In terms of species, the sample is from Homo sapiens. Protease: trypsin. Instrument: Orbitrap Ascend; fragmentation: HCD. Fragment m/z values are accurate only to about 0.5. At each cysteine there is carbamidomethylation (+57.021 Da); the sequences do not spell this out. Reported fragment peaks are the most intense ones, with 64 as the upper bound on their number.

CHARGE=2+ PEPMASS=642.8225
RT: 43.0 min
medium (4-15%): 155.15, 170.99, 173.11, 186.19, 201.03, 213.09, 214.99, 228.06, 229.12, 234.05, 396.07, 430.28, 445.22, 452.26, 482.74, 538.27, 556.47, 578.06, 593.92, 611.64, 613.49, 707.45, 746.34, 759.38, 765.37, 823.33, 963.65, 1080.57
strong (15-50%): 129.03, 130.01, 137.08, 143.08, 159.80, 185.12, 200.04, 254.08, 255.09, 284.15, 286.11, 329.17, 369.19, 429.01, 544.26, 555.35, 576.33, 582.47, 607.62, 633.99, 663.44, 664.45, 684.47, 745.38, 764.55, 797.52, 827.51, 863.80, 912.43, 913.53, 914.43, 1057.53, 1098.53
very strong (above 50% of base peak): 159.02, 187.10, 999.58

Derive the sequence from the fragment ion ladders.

A precursor at m/z 642.8225 with charge 2+ means a neutral mass of 1283.630 Da.

The y ladder begins at 19.018 (water plus a proton) and is read from the C-terminus:
y(n) 155.15: +136.13 = a stretch of undetermined residues
y(n) 254.08: +98.93 = V
y(n) 369.19: +115.11 = D
y(n) 555.35: +186.16 = perhaps W, or A + D, or E + G, or S + V (order unknown)
y(n) 684.47: +129.12 = E
y(n) 797.52: +113.05 = L/I
y(n) 912.43: +114.91 = D
y(n) 999.58: +87.15 = S
y(n) 1098.53: +98.95 = V
The gap from the last y ion to the whole peptide (MH+) is 186.11, which corresponds to perhaps W, or A + D, or E + G, or S + V (order unknown)

b series | from N-terminus | start H+ (1.007):
b(n) 187.10: +186.09 = perhaps W, or A + D, or E + G, or S + V (order unknown)
b(n) 286.11: +99.01 = V

Combined: <gap 186.09>VSDLE<gap 186.16>DV<gap 136.13>. These steps give only the mass of each gap. I and L are not distinguished.

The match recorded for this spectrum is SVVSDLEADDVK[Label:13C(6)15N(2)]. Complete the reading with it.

186.09 = SV (calculated 186.100)
186.16 = AD (calculated 186.064)
136.13 = K[Label:13C(6)15N(2)] (calculated 136.109)
Total: 1283.634 Da calculated, 1283.630 Da from the precursor.

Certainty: high
Interpreted peaks:
y1: 155.15
y2: 254.08
y3: 369.19
y5: 555.35
y6: 684.47
y7: 797.52
y8: 912.43
y9: 999.58
y10: 1098.53
b2: 187.10
b3: 286.11
y1-H2O: 137.08
y5-NH3: 538.27
y10-H2O: 1080.57
a2: 159.02
precursor-H2O^2: 633.99
y5 13C: 556.47
y8 13C: 913.53